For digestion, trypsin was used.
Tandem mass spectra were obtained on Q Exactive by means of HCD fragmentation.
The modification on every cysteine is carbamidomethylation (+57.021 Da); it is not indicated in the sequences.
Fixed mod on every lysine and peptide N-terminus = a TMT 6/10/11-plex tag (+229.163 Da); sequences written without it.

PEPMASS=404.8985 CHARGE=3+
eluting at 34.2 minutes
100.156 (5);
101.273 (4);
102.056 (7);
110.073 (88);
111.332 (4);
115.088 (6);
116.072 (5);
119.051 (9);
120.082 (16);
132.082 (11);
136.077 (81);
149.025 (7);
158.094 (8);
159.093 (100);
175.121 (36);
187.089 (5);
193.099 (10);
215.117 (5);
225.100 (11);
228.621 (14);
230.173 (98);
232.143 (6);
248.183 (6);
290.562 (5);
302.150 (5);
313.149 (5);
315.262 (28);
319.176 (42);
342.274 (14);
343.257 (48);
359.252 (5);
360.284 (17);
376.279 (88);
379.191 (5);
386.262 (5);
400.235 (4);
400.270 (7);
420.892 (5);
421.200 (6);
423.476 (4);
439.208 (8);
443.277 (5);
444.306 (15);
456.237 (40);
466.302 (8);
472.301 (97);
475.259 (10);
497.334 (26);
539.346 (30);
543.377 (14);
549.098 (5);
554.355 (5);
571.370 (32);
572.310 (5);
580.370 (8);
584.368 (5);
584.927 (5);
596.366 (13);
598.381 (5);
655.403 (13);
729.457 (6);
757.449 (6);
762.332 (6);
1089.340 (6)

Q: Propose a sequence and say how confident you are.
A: LEVWHSGR, 99%

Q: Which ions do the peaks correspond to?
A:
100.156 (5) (n/a);
101.273 (4) (n/a);
102.056 (7) (Imm-E);
110.073 (88) (Imm-H);
111.332 (4) (n/a);
115.088 (6) (n/a);
116.072 (5) (n/a);
119.051 (9) (n/a);
120.082 (16) (n/a);
132.082 (11) (n/a);
136.077 (81) (n/a);
149.025 (7) (n/a);
158.094 (8) (y1-17);
159.093 (100) (Imm-W);
175.121 (36) (y1);
187.089 (5) (n/a);
193.099 (10) (n/a);
215.117 (5) (y2-17);
225.100 (11) (internal-HS);
228.621 (14) (y4^2);
230.173 (98) (whole tag);
232.143 (6) (y2);
248.183 (6) (n/a);
290.562 (5) (n/a);
302.150 (5) (y3-17);
313.149 (5) (y5-17^2);
315.262 (28) (a1);
319.176 (42) (y3);
342.274 (14) (n/a);
343.257 (48) (b1);
359.252 (5) (n/a);
360.284 (17) (n/a);
376.279 (88) (n/a);
379.191 (5) (n/a);
386.262 (5) (n/a);
400.235 (4) (n/a);
400.270 (7) (n/a);
420.892 (5) (n/a);
421.200 (6) (n/a);
423.476 (4) (n/a);
439.208 (8) (y4-17);
443.277 (5) (n/a);
444.306 (15) (a2);
456.237 (40) (y4);
466.302 (8) (n/a);
472.301 (97) (b2);
475.259 (10) (n/a);
497.334 (26) (n/a);
539.346 (30) (n/a);
543.377 (14) (a3);
549.098 (5) (n/a);
554.355 (5) (n/a);
571.370 (32) (b3);
572.310 (5) (n/a);
580.370 (8) (n/a);
584.368 (5) (n/a);
584.927 (5) (n/a);
596.366 (13) (n/a);
598.381 (5) (n/a);
655.403 (13) (n/a);
729.457 (6) (a4);
757.449 (6) (b4);
762.332 (6) (n/a);
1089.340 (6) (n/a)

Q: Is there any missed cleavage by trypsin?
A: Missed sites: 0.

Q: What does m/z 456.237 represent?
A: m/z 456.237 corresponds to y4, i.e. the last 4 residues (HSGR), charge 1+.

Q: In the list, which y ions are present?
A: y1, y2, y3 and y4.

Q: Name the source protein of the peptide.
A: Soluble scavenger receptor cysteine-rich domain-containing protein SSC5D (Ssc5d, Q8BV57, Mus musculus), residues 33 to 40.